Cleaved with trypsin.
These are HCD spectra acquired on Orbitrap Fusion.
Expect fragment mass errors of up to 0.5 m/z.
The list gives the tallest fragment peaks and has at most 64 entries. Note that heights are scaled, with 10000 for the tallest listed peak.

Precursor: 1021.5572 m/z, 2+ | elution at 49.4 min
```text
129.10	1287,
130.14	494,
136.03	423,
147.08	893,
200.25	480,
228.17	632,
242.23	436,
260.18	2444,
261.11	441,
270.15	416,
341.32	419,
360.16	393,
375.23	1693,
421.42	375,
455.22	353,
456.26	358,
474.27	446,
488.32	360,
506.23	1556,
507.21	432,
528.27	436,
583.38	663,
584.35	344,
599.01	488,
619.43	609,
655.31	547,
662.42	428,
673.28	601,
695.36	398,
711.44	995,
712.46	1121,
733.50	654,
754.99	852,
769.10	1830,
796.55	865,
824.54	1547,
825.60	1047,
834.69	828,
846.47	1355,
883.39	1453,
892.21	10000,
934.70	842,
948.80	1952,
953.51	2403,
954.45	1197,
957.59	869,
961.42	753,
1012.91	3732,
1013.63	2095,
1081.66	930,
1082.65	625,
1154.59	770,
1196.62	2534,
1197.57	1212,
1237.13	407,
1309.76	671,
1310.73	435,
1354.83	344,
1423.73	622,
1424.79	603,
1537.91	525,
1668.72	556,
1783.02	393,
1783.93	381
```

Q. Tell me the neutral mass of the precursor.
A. Result 2041.100 Da; calc: (m/z − 1.00728) × 2.

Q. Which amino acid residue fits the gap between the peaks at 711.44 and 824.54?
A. The residue matching the gap of 113.10 is leucine or isoleucine (L/I), residue mass 113.08.

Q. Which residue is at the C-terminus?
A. K = lysine.

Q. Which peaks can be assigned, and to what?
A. y(1)-H2O at 129.10; y(1) at 147.08; y(2) at 260.18; b(2) at 270.15; b(3) at 341.32; y(3) at 375.23; b(4) at 455.22; y(4)-H2O at 488.32; y(4) at 506.23; y(4) iso1 at 507.21; b(5) at 583.38; y(5) at 619.43; b(6) at 711.44; b(12)++ at 712.46; y(6) at 733.50; b(13)++ at 769.10; a(7) at 796.55; b(7) at 824.54; b(7) iso1 at 825.60; b(14)++ at 834.69; y(7) at 846.47; b(15)++ at 892.21; b(16)++ at 948.80; b(8) at 953.51; b(8) iso1 at 954.45; y(8) at 961.42; prec-H2O++ at 1012.91; b(9) at 1081.66; b(9) iso1 at 1082.65; b(10) at 1196.62; b(10) iso1 at 1197.57; b(11) at 1309.76; b(11) iso1 at 1310.73; b(12) at 1423.73; b(12) iso1 at 1424.79; b(15) at 1783.02; b(15) iso1 at 1783.93

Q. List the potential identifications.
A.
* IRANQQLEKDLNLMDIK [firm]

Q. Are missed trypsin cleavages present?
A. n = 2; after R2 and K9.

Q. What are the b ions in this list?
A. b2, b3, b4, b5, b6, b7, b8, b9, b10, b11, b12, b13, b14, b15 and b16.